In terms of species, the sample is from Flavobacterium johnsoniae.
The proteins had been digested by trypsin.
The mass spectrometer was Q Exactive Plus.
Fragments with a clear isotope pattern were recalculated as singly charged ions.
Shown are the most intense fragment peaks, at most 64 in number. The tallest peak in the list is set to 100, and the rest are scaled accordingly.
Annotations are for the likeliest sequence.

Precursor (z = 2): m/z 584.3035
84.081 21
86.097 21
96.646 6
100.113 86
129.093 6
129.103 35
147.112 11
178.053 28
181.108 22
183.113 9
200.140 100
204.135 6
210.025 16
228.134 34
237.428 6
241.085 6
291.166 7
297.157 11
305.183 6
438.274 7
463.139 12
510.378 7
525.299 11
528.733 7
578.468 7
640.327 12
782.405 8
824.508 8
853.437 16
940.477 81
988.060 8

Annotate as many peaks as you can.
84.081  immonium K-NH3
86.097  immonium L/I
129.103  y1-H2O
147.112  y1
200.140  a2
228.134  b2
297.157  b3-H2O
438.274  y3
525.299  y4
640.327  y5
782.405  y7
853.437  y8
940.477  y9

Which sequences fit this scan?
NLSAAADSYKK
Probability: 99%

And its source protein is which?
Tetratricopeptide repeat-containing protein (SAMN05444388_105333, A0A1M5PDG3), residues 83 to 93.

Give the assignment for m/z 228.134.
m/z 228.134 is due to b2, that is, the first 2 residues (NL), charge 1+.

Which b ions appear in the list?
b2.